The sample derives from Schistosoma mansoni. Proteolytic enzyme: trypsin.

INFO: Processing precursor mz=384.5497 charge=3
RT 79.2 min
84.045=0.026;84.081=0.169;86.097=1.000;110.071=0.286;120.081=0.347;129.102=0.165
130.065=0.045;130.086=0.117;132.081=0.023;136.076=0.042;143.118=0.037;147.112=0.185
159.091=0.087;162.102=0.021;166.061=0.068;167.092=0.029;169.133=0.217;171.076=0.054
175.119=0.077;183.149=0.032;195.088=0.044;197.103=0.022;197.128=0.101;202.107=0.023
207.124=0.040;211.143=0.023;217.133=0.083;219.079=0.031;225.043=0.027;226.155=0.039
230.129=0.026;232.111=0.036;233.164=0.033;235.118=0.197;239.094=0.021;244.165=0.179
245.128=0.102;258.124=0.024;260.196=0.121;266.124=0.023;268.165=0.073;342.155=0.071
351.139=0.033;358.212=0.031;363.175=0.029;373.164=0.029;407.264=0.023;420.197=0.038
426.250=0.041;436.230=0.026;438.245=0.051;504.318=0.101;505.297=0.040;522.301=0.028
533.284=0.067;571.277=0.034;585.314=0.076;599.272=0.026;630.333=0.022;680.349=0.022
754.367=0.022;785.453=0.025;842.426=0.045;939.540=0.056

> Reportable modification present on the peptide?
None to report.

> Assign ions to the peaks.
84.081 K-NH3 immonium, 86.097 L/I immonium, 110.071 H immonium, 120.081 F immonium, 129.102 y1-H2O, 130.086 y1-NH3, 147.112 y1, 159.091 W immonium, 167.092 int. GH-CO, 169.133 int. PV-CO, 183.149 a2, 195.088 int. GH, 197.128 int. PV, 207.124 int. HP-CO, 211.143 b2, 226.155 y2-H2O, 230.129 int. AW-CO, 235.118 int. HP, 244.165 y2, 258.124 int. AW, 268.165 int. PVA, 342.155 int. FGH, 438.245 y4, 585.314 y5, 754.367 y6-NH3, 842.426 y7

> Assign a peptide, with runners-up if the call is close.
{"LPVAWFGHPK": "near certain"}

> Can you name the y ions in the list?
y1, y2, y4, y5 and y7.